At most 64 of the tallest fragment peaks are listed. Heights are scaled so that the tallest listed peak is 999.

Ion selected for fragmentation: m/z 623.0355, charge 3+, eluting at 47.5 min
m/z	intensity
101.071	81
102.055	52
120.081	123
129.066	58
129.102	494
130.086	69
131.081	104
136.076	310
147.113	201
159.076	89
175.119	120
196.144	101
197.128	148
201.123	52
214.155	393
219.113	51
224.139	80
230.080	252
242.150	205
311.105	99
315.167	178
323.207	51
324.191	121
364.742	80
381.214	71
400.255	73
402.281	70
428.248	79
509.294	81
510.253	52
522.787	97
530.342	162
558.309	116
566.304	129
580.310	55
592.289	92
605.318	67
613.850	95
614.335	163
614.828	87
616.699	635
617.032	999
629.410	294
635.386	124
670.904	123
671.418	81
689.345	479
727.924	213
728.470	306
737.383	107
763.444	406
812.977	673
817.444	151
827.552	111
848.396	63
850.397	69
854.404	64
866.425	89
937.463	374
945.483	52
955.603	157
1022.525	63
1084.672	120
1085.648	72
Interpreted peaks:
p-NH3+++: 617.032
y(16)++: 812.977
p-H2O+++: 616.699
y(15)++: 763.444
a(2): 214.155
y(5): 629.410
y(14)++: 727.924
b(2): 242.150
int(GKE): 315.167
y(4): 530.342
y(9): 955.603
y(12)++: 635.386
y(13)++: 670.904
b(3)-NH3: 324.191
y(1): 175.119
y(7): 827.552
y(15)+++: 509.294
a(1): 101.071
y(6)++: 364.742
b(2)-H2O: 224.139
y(3): 402.281
b(11)-NH3: 1022.525
int(AG): 129.066
b(6)-NH3: 580.310
immonium E: 102.055
b(3)-H2O: 323.207
Putative peptide: QIVANAGKEGAVVVQKVR at M+1
Match probability: 0.90
Modifications: none | Formula: C81H144N26O24 | Theoretical neutral mass: 1865.0847 Da | Explained intensity: 52% | Bonds covered: 12 of 17 | Order taken from the database: Q1-I2, G7-E9, G10-A11, K16-V17

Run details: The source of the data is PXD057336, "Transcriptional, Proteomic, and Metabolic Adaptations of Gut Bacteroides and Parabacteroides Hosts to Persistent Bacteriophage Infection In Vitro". Protease: trypsin. Instrument: Orbitrap Exploris 480; fragmentation: HCD.